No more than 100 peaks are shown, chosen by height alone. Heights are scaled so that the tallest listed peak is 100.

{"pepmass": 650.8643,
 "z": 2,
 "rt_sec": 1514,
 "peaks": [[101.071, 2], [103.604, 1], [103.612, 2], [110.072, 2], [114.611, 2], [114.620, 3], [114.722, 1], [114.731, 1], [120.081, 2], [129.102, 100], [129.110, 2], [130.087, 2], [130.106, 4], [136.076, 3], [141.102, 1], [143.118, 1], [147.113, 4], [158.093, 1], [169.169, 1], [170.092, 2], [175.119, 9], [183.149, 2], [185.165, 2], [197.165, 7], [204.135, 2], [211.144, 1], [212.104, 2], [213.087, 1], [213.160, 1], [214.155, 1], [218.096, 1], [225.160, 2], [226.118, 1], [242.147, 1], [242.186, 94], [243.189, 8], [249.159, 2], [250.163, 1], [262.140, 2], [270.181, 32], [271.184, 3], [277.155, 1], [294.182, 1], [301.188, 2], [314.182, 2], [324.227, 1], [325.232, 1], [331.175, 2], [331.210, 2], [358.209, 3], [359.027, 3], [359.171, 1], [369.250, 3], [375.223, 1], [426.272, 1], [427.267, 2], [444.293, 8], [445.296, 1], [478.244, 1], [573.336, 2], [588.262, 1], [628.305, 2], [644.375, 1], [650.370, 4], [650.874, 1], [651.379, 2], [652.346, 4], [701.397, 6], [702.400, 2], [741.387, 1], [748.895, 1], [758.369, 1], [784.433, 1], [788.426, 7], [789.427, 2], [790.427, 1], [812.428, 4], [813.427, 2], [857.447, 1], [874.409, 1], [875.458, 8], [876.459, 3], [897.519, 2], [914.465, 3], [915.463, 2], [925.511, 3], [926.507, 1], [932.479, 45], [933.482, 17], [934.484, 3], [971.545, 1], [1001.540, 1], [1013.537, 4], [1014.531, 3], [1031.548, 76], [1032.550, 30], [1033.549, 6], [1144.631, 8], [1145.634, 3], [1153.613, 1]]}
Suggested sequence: [+57.0215]-VIVGSSGAELGVR (medium, 80%); alternatively none of these (very low, 20%)
Precursor neutral mass: 1299.714 Da
Annotation:
mz,ion
129.102,a1
130.106,a1 iso1
158.093,y1-NH3
175.119,y1
185.165,int. IV-CO
213.160,int. IV
242.186,a2
243.189,a2 iso1
270.181,b2
271.184,b2 iso1
314.182,y3-NH3
331.210,y3
369.250,b3
426.272,b4
427.267,y4-NH3
444.293,y4
445.296,y4 iso1
573.336,y5
644.375,y6
701.397,y7
702.400,y7 iso1
788.426,y8
789.427,y8 iso1
790.427,y8 iso2
875.458,y9
876.459,y9 iso1
914.465,y10-H2O
915.463,y10-H2O iso1
932.479,y10
933.482,y10 iso1
934.484,y10 iso2
1013.537,y11-H2O
1014.531,y11-H2O iso1
1031.548,y11
1032.550,y11 iso1
1033.549,y11 iso2
1144.631,y12
1145.634,y12 iso1

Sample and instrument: The material is from Methylomonas sp. The sample: strain: DH-1; material: cells; medium: nitrate mineral salts medium with 20% methane. Digest: trypsin. Fragment spectra were generated by HCD and measured on Q Exactive Plus.